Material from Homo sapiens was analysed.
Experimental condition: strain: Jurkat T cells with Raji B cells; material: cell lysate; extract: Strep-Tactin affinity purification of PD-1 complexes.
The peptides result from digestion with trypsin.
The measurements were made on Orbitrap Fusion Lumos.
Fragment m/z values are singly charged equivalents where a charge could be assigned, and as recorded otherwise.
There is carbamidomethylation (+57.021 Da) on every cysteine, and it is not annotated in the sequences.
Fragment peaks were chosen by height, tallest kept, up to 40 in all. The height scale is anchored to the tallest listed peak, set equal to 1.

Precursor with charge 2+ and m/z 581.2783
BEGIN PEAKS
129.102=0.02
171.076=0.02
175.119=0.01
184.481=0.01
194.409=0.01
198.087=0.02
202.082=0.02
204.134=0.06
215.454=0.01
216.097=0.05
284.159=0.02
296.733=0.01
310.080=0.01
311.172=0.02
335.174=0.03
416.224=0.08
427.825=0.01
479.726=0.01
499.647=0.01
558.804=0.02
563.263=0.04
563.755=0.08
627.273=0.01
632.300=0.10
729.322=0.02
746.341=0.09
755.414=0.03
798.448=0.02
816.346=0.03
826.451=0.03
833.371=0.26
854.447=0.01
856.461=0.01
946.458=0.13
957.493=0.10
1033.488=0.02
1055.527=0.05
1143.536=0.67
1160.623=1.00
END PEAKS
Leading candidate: QSISNSESGPR
Est. probability: 99%
PTMs: none | Monoisotopic mass: 1160.5422 Da | Share of listed intensity explained: 26% | Bond coverage: 6 of 10 | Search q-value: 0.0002 | From protein: NADPH oxidase 2 (CYBB, P04839) | Residues: 549-559 | Taxon: Homo sapiens | Measured neutral mass: 1160.542 Da
Ions assigned: 175.119 y1+, 198.087 b2-H2O+, 216.097 b2+, 311.172 b3-H2O+, 416.224 y4+, 632.300 y6+, 729.322 y7-NH3+, 746.341 b7+, 816.346 b8-NH3+, 833.371 b8+, 946.458 y9+, 1033.488 y10+